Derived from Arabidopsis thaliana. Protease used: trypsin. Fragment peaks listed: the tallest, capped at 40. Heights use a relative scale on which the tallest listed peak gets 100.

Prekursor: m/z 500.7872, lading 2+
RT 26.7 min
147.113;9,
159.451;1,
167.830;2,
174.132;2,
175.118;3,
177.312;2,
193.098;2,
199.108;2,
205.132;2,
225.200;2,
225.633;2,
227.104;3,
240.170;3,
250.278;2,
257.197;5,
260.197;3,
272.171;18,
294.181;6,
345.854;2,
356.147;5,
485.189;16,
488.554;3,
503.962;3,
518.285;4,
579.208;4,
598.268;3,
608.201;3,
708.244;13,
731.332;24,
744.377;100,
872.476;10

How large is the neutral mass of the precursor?
Take the m/z, subtract 1.00728, multiply what remains by 2, and you get 999.560 Da.

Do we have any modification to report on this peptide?
No modification to report.

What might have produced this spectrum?
- KKPEEELK	near certain

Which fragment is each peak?
ion	m/z
y6	744.377
int. PEEE	485.189
y7	872.476
y1	147.113
b2	257.197
int. PEE	356.147
y4	518.285
y2	260.197
int. PE	227.104
b2-NH3	240.170
int. PEEEL	598.268
int. PE-CO	199.108

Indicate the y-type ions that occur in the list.
y1, y2, y4, y6 and y7.